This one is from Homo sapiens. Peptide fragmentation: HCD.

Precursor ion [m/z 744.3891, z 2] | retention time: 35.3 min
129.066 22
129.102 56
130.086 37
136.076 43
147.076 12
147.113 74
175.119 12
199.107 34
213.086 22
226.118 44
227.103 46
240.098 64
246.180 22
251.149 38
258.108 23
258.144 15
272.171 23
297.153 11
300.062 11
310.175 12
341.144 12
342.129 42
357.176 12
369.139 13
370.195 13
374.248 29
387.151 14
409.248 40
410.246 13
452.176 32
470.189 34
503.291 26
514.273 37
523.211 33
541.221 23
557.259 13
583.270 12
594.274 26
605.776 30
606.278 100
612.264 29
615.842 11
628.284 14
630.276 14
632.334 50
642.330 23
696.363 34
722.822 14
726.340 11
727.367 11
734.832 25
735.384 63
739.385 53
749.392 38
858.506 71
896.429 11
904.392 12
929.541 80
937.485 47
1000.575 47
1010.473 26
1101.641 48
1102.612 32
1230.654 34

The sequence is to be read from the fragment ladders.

The precursor appears at m/z 744.3891 with charge 2+; its neutral mass is 1486.764 Da.

y series, read from the C-terminus, beginning at water plus a proton (19.018):
y1 147.113: +128.095 = K
y3 374.248: +227.135 = a gap that could be A + R, or L/I + N, or Q + V
y4 503.291: +129.043 = E
y5 632.334: +129.043 = E
y7 858.506: +226.172 = tentatively L/I + L/I
y8 929.541: +71.035 = A
y9 1000.575: +71.034 = A
y10 1101.641: +101.066 = T
Between the last y ion and the whole peptide (MH+): 386.13 = an unassigned stretch

We read the b series from the N-terminus, starting from a proton (1.007):
b2 258.108: +257.101 = a gap that could be A + W, or C(+57.02) + P, or E + Q
b3 387.151: +129.043 = E
b ion 630.276: +243.125 = a gap that could be D + K, or R + S

Combined: [257.101 Da]ETAA[226.172 Da]EE[227.135 Da]K. These steps give only the mass of each gap.

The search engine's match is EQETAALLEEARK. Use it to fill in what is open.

EQ accounts for the 257.101 gap (calc. 257.101).
LL accounts for the 226.172 gap (calc. 226.168).
AR accounts for the 227.135 gap (calc. 227.138).
Total: 1486.763 Da calculated, 1486.764 Da from the precursor.

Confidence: 0.99
Marked peaks: 929.541 [y8], 147.113 [y1], 858.506 [y7], 240.098 [b2-H2O], 735.384 [precursor-H2O++], 129.102 [y1-H2O], 632.334 [y5], 1101.641 [y10], 1000.575 [y9], 130.086 [y1-NH3], 1230.654 [y11], 470.189 [b4-H2O], 612.264 [b6-H2O], 374.248 [y3], 503.291 [y4], 541.221 [b5-H2O], 258.108 [b2], 630.276 [b6], 387.151 [b3], 369.139 [b3-H2O], 726.340 [b7-NH3], 615.842 [y11++]